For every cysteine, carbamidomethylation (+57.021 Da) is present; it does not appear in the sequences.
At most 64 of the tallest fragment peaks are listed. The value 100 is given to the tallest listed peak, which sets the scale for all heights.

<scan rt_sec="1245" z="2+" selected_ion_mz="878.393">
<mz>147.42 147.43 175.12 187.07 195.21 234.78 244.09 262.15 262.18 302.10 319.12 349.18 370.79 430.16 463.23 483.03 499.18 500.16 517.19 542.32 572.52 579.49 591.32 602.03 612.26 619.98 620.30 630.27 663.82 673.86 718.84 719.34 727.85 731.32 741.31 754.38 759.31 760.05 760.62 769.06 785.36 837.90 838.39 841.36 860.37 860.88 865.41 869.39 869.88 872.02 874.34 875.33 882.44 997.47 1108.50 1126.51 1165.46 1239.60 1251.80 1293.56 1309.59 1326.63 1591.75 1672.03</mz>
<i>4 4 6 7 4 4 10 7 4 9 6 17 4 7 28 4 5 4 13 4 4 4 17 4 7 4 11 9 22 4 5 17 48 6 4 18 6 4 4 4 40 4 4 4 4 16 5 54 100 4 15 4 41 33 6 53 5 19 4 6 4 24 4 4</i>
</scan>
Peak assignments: y1 = 175.12, y2 = 262.15, y3 = 349.18, y4 = 463.23, y5 = 591.32, y6 = 754.38, y7 = 882.44, y8 = 997.47, y9 = 1126.51, y10 = 1239.60, y10++ = 620.30, y11 = 1326.63, y11++ = 663.82, y12++ = 727.85, y13++ = 785.36, b2 = 187.07, b3 = 302.10, b4 = 430.16, b5 = 517.19, b6 = 630.27, b7 = 759.31, b8 = 874.34, b10 = 1165.46, b11 = 1293.56, y7-NH3 = 865.41, y9-H2O = 1108.50, y11-NH3 = 1309.59, y12-H2O++ = 718.84, y12-NH3++ = 719.34, y14-NH3++ = 841.36, b5-H2O = 499.18, b5-NH3 = 500.16, b6-H2O = 612.26, b7-H2O = 741.31, a7 = 731.32, precursor-H2O++ = 869.39, precursor-NH3++ = 869.88, DQ internal = 244.09
Candidate: GEDQSIEDQYKNSSR 0.99
Monoisotopic mass: 1754.7707 Da; Explained intensity: 86%; Backbone bonds with an ion: 13 of 14; Neutral mass: 1754.771 Da; Order not shown by the fragments: G1-E2

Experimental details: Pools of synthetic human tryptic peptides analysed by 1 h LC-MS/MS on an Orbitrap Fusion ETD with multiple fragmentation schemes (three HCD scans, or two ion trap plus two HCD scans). Sample details: run type: standard. Which fragmentation method? HCD. Material: synthetic peptides.